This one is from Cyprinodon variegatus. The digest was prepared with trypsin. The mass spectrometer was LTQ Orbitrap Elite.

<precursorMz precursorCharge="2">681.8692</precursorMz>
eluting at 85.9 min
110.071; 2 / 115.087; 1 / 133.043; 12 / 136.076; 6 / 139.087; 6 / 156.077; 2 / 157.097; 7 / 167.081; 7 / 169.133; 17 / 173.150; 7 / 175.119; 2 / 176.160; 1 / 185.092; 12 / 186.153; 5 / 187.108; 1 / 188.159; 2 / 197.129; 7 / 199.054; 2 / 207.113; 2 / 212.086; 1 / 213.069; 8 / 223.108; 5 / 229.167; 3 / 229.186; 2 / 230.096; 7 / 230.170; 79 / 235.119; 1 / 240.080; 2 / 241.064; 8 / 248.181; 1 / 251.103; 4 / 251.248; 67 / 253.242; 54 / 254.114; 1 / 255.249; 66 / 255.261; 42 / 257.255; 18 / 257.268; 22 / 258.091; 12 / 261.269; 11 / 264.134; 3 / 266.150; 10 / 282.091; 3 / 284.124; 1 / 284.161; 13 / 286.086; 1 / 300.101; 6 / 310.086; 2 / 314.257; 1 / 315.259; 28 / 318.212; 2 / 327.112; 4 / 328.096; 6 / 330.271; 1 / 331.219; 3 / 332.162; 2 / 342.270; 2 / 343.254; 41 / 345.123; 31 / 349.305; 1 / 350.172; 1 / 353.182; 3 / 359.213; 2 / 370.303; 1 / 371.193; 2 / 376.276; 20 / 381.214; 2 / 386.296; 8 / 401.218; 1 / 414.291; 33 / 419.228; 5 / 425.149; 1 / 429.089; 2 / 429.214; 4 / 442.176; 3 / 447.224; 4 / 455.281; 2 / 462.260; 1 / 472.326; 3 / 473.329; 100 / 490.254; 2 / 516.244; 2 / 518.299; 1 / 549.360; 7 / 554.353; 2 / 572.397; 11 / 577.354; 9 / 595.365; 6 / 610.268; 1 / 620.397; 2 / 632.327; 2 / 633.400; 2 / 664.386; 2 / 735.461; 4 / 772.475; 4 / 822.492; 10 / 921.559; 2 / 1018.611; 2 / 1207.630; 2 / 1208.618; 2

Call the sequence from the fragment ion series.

The precursor at m/z 681.8692, charge 2+, has a neutral mass of 1361.724 Da.

y ions in order from the C-terminus, measured from water plus a proton (19.018):
y1 376.276: +357.258 = K(+229.16)
y2 473.329: +97.053 = P
y3 572.397: +99.068 = V
y4 735.461: +163.064 = Y
y5 822.492: +87.031 = S
y6 921.559: +99.067 = V
y7 1018.611: +97.052 = P
Interval from the last y ion to the full peptide (MH+): 344.12 = residues not identified by this step

b series read N-terminus first; origin at a proton (1.007):
b2 258.091: +257.084 = a gap that may be C(+57.02) + P, or E + Q (this step gives no order)
b3 345.123: +87.032 = S
b4 442.176: +97.053 = P

Partial sequence: [257.084]SPVSYVPK[+229.1629].

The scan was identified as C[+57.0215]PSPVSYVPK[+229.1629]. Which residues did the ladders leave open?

- C[+57.0215]P: calculated 257.083, observed 257.084
The peptide's calculated mass is 1361.722 Da.

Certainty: high, 99%
Peak annotations: 133.043 is a1, 136.076 is imm(Y), 230.096 is a2, 230.170 is tag ion, 240.080 is b2-18, 258.091 is b2, 266.150 is int. SPV-18, 284.161 is int. SPV, 327.112 is b3-18, 332.162 is int. VSY-18, 345.123 is b3, 350.172 is int. VSY, 371.193 is int. SPVS, 376.276 is y1, 381.214 is int. PSPV, 442.176 is b4, 447.224 is int. PVSY, 473.329 is y2, 572.397 is y3, 610.268 is b6-18, 735.461 is y4, 822.492 is y5, 921.559 is y6, 1018.611 is y7